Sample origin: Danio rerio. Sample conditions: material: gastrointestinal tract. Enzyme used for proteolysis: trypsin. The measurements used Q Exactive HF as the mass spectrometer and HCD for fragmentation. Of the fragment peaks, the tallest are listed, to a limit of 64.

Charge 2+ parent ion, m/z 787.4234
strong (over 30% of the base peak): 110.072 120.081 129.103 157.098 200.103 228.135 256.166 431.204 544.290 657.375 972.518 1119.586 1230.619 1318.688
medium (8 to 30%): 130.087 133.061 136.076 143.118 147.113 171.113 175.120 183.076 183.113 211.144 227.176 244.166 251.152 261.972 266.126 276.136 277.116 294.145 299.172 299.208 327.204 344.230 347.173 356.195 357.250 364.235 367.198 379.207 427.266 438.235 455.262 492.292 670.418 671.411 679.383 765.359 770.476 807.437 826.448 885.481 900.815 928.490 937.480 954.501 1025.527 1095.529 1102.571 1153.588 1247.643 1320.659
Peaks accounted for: 431.204 y3, 256.166 b3, 1119.586 y9, 972.518 y8, 200.103 internal AQ, 120.081 imm F, 110.072 imm H, 157.098 b2, 129.103 a2, 657.375 y5, 1318.688 y11, 544.290 y4, 1230.619 y10-17, 228.135 internal GVA, 327.204 b4, 276.136 y2-18, 266.126 internal HQ, 954.501 y8-18, 299.208 a4, 1247.643 y10, 294.145 y2, 251.152 internal LH, 277.116 y2-17, 356.195 internal GVAQ, 171.113 internal VA, 455.262 b5, 299.172 internal VAQ, 379.207 internal LHQ, 885.481 y7, 438.235 b5-17, 364.235 internal LLH, 143.118 internal VA-28, 427.266 a5, 1102.571 y9-17, 492.292 internal LLHQ, 227.176 internal IL, 347.173 internal AQF
Peptide: VGVAQFSDILLHQF
How sure: near certain
PTMs: none | Chemical formula: C74H112N18O20 | Theoretical neutral mass: 1572.8300 Da | Precursor error: +1.4 ppm | Bonds covered: 10 of 13 | Species: Danio rerio | Precursor neutral mass: 1572.832 Da | Termini: one end was not made by the enzyme